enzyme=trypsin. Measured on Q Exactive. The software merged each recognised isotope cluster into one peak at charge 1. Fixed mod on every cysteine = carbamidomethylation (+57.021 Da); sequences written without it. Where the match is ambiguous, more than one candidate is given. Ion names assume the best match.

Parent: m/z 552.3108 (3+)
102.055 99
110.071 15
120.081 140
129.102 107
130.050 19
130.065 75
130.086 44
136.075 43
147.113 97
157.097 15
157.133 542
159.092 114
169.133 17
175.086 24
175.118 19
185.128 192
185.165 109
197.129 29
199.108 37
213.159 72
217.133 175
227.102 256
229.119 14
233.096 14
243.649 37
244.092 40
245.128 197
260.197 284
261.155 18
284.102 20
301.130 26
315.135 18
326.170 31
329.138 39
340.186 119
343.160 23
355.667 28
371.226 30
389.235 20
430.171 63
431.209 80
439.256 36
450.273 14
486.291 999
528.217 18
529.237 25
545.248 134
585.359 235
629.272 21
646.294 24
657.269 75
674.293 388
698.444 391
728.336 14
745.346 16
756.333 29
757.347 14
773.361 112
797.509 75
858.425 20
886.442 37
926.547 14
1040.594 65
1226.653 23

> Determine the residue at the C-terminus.
That is lysine (K).

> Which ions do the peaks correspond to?
486.291 [y4]; 157.133 [a2]; 698.444 [y6]; 674.293 [int. PFWNE]; 260.197 [y2]; 227.102 [int. PE]; 585.359 [y5]; 245.128 [int. PF]; 185.128 [b2]; 217.133 [int. PF-28]; 120.081 [imm(F)]; 545.248 [int. PFWN]; 340.186 [int. PEI]; 159.092 [imm(W)]; 773.361 [int. PFWNEV]; 185.165 [int. VI-28]; 129.102 [y1-18]; 102.055 [imm(E)]; 147.113 [y1]; 431.209 [int. PFW]; 797.509 [y7]; 213.159 [int. VI]; 1040.594 [y9]; 430.171 [int. WNE]; 130.086 [y1-17]; 244.092 [int. NE]; 199.108 [int. PE-28]; 243.649 [y4^2+]; 439.256 [int. IVPE]; 326.170 [int. VPE]; 371.226 [y3-18]; 197.129 [int. VP]; 301.130 [int. WN]; 529.237 [int. WNEV]; 343.160 [int. NEV]; 389.235 [y3]; 169.133 [int. VP-28]; 926.547 [y8]; 229.119 [int. EV]

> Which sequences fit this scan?
#1 ALPFWNEVIVPEIK | 99%

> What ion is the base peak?
m/z 486.291 = y4; the last 4 residues (PEIK), charge 1+.

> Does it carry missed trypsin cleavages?
No site was missed.

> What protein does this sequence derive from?
Phosphoglycerate mutase (pgam2, Q7T3G4), residues 164 to 177.

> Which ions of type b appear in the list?
b2.